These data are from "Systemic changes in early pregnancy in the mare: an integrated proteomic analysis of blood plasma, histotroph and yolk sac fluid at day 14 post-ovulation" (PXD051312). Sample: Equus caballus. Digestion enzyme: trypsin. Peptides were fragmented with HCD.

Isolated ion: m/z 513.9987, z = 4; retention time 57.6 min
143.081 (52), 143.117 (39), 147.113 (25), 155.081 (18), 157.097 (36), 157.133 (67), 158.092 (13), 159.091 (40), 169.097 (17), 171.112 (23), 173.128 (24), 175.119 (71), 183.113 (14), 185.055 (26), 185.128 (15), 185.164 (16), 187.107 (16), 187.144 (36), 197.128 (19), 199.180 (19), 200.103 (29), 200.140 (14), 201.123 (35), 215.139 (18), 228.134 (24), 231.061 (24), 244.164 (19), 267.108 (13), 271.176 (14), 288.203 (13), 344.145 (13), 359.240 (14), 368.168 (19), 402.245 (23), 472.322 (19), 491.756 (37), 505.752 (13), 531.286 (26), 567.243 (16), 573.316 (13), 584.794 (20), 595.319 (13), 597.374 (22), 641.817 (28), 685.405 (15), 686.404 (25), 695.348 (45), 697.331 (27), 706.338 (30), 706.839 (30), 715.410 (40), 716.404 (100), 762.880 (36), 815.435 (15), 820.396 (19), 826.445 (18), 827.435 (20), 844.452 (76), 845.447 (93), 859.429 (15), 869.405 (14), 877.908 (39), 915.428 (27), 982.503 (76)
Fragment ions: 143.08 (b2); 157.10 (internal GV); 158.09 (y1-17); 159.09 (immonium W); 175.12 (y1); 200.10 (b3); 200.14 (internal NI-28); 228.13 (internal NI); 231.06 (internal DD); 267.11 (internal HE); 271.18 (y2-17); 288.20 (y2); 344.15 (internal DDL); 402.25 (y3); 491.76 (y8^2+); 531.29 (y4); 584.79 (y9^2+); 641.82 (y10^2+); 697.33 (y11-18^2+); 706.34 (y11^2+); 706.84 (y11^2+ M+1); 716.40 (y6); 762.88 (y12^2+); 820.40 (y13^2+); 827.44 (y7-18); 845.45 (y7); 877.91 (y14^2+); 982.50 (y8)
Potential peptides:
#1 AAGVDDLENWHEGKENIR, 99%
Modified residues: none
Mass error: -0.2 ppm
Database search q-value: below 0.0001
Order not shown by the fragments: G13-K14